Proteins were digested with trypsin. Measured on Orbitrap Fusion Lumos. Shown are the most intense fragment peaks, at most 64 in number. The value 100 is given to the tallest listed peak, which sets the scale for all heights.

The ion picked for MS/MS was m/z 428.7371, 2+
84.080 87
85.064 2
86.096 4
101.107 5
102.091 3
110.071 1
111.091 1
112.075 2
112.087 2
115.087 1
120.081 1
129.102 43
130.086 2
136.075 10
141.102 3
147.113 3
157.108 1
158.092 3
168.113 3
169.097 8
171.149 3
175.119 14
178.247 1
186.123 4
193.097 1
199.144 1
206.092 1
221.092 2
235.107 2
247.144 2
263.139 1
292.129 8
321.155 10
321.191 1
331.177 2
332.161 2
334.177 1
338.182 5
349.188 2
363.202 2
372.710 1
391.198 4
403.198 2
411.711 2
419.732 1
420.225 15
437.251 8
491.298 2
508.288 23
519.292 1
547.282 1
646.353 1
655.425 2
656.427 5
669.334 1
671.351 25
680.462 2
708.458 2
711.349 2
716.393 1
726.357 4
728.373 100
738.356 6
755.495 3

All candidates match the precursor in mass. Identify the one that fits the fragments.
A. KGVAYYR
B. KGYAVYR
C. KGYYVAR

Candidate B, KGYAVYR.

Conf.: very high
Peaks accounted for: 84.080 (imm. K-NH3) | 101.107 (a(1)) | 112.087 (imm. R-NH3) | 136.075 (imm. Y) | 157.108 (y(1)-H2O) | 158.092 (y(1)-NH3) | 168.113 (b(2)-H2O) | 169.097 (b(2)-NH3) | 175.119 (y(1)) | 186.123 (b(2)) | 193.097 (int(GY-CO)) | 221.092 (int(GY)) | 235.107 (int(YA)) | 263.139 (int(VY)) | 292.129 (int(GYA)) | 321.155 (y(2)-NH3) | 321.191 (a(3)) | 331.177 (b(3)-H2O) | 332.161 (b(3)-NH3) | 334.177 (int(YAV)) | 338.182 (y(2)) | 349.188 (b(3)) | 391.198 (int(GYAV)) | 403.198 (b(4)-NH3) | 419.732 (p-H2O++) | 420.225 (b(4)) | 437.251 (y(3)) | 491.298 (a(5)) | 508.288 (y(4)) | 519.292 (b(5)) | 671.351 (y(5)) | 711.349 (y(6)-NH3) | 728.373 (y(6))